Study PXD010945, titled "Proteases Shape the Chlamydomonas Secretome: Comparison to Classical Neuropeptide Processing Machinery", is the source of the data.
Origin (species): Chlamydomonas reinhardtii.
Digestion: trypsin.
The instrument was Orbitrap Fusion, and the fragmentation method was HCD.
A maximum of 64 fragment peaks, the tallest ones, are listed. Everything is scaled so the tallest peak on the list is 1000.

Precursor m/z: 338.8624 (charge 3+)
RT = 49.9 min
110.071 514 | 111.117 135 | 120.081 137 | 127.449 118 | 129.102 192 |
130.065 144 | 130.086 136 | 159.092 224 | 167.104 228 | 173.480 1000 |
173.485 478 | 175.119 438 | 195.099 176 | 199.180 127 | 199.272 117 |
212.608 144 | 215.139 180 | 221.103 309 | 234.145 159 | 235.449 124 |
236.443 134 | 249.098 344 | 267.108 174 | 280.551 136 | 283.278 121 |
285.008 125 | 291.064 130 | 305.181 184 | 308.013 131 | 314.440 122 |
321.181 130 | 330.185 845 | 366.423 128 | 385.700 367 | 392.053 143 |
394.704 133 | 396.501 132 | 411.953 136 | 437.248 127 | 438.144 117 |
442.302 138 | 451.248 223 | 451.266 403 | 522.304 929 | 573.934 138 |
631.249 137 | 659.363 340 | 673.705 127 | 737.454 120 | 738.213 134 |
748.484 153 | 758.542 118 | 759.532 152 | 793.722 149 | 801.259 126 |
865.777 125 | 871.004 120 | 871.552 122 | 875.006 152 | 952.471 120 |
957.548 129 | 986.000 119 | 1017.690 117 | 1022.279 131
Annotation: 175.119 (y1 +R) | 451.266 (y3 +YL) | 522.304 (y4 +A) | 659.363 (y5 +H) | 330.185 (y5^2+) | 394.704 (y6^2+ +E) | 451.248 (y7^2+ +L) | 385.700 (y6-H2O^2+) | 199.180 (a2) | 110.071 (immonium H)
Best match: LLEHAYLR
Certainty: 99%
Modified residues: none | Molecular formula: C47H75N13O12 | Calculated mass: 1013.5658 Da | Explained intensity: 32% | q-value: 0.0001 | Protein's organism: Chlamydomonas reinhardtii | Observed mass: 1013.565 Da